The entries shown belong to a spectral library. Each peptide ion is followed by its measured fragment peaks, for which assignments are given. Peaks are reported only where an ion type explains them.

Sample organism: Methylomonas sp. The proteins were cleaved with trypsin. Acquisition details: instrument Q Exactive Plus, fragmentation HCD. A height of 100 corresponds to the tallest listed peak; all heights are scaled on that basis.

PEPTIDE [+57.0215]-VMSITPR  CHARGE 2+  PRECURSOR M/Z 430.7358
104.053 4 Imm-M
112.087 2 Imm-R-NH3
129.102 100 a1
158.091 4 y1-NH3
173.128 6 int(SI-CO)
175.119 9 y1
183.113 2 int(SI-H2O)
201.124 5 int(SI)
255.145 21 y2-NH3
260.142 7 a2
272.172 8 y2
288.136 2 b2
356.192 5 y3-NH3
373.219 5 y3
486.302 5 y4
555.326 2 y5-H2O
573.335 57 y5
704.375 28 y6
Match confidence: 0.85

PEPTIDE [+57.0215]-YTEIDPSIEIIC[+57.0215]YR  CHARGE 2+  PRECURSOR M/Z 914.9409
102.055 4 Imm-E
136.076 11 Imm-Y
175.119 8 y1
185.092 2 int(PS)
193.097 79 a1
294.145 13 a2
304.129 38 b2-H2O
322.139 14 b2
338.182 3 y2
427.220 6 int(PSIE)
433.172 30 b3-H2O
451.182 13 b3
459.208 2 int(TEID)
481.186 3 y3-NH3
498.212 8 y3
540.304 4 int(PSIEI)
611.297 7 y4
679.292 4 b5
724.380 9 y5
853.424 10 y6
966.509 4 y7
1053.542 6 y8
1132.584 3 y9-H2O
1133.572 3 y9-NH3
1150.593 100 y9
1265.620 20 y10
1378.702 9 y11
1507.748 8 y12
1608.790 3 y13
Match confidence: 0.90